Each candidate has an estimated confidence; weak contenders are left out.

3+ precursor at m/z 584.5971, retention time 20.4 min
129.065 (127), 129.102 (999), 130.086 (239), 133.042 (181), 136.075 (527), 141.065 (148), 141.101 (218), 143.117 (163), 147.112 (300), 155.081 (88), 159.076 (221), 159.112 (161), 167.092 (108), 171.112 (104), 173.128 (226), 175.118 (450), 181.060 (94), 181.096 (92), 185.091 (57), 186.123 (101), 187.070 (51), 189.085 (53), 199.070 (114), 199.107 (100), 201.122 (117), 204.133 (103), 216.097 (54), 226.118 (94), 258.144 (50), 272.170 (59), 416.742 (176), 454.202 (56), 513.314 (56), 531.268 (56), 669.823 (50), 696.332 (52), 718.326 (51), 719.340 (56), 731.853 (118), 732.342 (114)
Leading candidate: C[Carbamidomethyl]EATNDNDYRPGAIR, probable, 90%
Modified residues: carbamidomethylation on C1
Formula: C70H110N24O27S
Monoisotopic mass: 1750.7693 Da
Precursor mass error: +0.1 ppm
Matched intensity: 27%
Cleavages seen: 5 of 14
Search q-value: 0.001
Protein: p-aminobenzoic acid synthase (PHATRDRAFT_17238, B7FRL0)
Organism: Phaeodactylum tricornutum
Observed mass: 1750.769 Da
Peak labels: a1 133.04; imm(Y) 136.08; y1 175.12; int(PGA) 226.12; y7^2 416.74; y5 513.31; y12^2 696.33; y13^2 731.85

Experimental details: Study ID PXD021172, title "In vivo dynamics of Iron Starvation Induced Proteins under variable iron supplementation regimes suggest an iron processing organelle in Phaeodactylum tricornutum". organism=Phaeodactylum tricornutum. Recorded for this sample: material: cells. The proteins had been digested by trypsin. Note that the instrument was Q Exactive Plus.